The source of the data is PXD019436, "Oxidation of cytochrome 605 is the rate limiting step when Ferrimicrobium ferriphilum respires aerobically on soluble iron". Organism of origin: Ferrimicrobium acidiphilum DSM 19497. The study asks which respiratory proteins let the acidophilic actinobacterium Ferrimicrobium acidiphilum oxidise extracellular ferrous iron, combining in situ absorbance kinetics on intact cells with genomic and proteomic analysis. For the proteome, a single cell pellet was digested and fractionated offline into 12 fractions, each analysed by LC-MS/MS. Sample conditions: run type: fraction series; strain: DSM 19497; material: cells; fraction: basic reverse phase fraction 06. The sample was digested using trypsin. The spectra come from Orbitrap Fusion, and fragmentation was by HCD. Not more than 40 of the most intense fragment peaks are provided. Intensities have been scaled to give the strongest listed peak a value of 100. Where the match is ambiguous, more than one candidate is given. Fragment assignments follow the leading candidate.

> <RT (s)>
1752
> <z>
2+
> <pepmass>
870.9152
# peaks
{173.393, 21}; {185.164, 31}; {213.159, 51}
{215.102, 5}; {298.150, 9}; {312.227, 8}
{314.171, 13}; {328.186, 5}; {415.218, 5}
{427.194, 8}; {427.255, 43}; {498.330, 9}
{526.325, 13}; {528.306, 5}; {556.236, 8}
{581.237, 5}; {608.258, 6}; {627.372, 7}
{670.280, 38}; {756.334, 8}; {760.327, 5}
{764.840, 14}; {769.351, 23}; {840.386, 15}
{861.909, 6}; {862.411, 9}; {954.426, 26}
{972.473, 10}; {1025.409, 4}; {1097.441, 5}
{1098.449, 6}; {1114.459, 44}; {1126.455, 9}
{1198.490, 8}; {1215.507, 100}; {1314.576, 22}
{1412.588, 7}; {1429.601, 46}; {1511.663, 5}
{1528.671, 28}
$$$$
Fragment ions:
  298.150 y3 +HAA
  427.194 y4 +E
  556.236 y5 +E
  670.280 y6 +N
  769.351 y7 +V
  840.386 y8 +A
  954.426 y9 +N
  1114.459 y10 +C(+57.02)
  1215.507 y11 +T
  608.258 y11^2+
  1314.576 y12 +V
  1429.601 y13 +D
  1528.671 y14 +V
  764.840 y14^2+
  213.159 b2 +LV
  312.227 b3 +V
  427.255 b4 +D
  526.325 b5 +V
  627.372 b6 +T
  1097.441 y10-17
  1198.490 y11-17
  1412.588 y13-17
  185.164 a2
  498.330 a5
  861.909 precursor-18^2+
  862.411 precursor-17^2+
  215.102 internal VD
  314.171 internal VVD
  415.218 internal VDVT
  1098.449 y10-17 isotope
Best hit: LVVDVTC(+57.02)NAVNEEHAA (confidence 0.99)
Bond coverage: 12 of 15
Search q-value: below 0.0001
Protein's organism: Ferrimicrobium acidiphilum
Measured neutral mass: 1739.816 Da
Specificity: one end was not made by the enzyme
Order not shown by the fragments: L1-V2, H14-A16